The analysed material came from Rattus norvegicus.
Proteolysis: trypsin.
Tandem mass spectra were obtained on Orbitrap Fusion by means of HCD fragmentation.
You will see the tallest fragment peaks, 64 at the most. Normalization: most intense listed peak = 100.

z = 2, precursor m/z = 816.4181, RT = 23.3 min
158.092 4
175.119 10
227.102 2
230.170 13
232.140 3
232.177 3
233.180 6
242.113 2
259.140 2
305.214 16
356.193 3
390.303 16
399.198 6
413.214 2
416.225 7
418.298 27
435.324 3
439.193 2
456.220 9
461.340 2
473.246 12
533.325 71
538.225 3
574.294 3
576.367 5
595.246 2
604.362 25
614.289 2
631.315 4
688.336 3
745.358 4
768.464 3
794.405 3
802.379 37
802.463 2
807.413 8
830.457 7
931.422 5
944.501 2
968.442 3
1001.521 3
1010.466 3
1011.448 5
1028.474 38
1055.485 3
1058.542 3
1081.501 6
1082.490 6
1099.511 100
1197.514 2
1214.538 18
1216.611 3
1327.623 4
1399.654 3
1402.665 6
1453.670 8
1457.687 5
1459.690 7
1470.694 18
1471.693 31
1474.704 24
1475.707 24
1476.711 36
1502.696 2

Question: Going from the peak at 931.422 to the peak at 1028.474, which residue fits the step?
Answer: The difference is 97.052, which corresponds to proline (P), residue mass 97.053.

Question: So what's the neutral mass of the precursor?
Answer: The value is 1630.822 Da, the product of (m/z − 1.00728) and 2.

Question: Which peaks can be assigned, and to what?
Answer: y1 +R at 175.119, y2 +G at 232.140, y4 +PS at 416.225, y5 +G at 473.246, y6 +T at 574.294, y7 +G at 631.315, y8 +G at 688.336, y9 +G at 745.358, y10 +G at 802.379, y11 +E at 931.422, y12 +P at 1028.474, y13 +A at 1099.511, y14 +D at 1214.538, b1 +[TMTpro]-L at 418.298, b2 +D at 533.325, b3 +A at 604.362, b5 +PE at 830.457, b7 +GG at 944.501, b8 +G at 1001.521, b9 +G at 1058.542, b11 +TG at 1216.611, y1-NH3 at 158.092, y4-NH3 at 399.198, y5-NH3 at 456.220, y7-NH3 at 614.289, y12-H2O at 1010.466, y12-NH3 at 1011.448, y13-H2O at 1081.501, y13-NH3 at 1082.490, y14-NH3 at 1197.514, a1 at 390.303, a3 at 576.367, a5 at 802.463, parent-H2O^2+ at 807.413, internal PE at 227.102, internal GPS at 242.113, cleaved tag at 305.214

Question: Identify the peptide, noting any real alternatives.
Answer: [TMTpro]-LDAPEGGGGTGPSGR
Probability correct: 0.99

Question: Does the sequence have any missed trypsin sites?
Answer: There are none.

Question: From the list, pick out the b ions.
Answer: b1, b2, b3, b5, b7, b8, b9 and b11.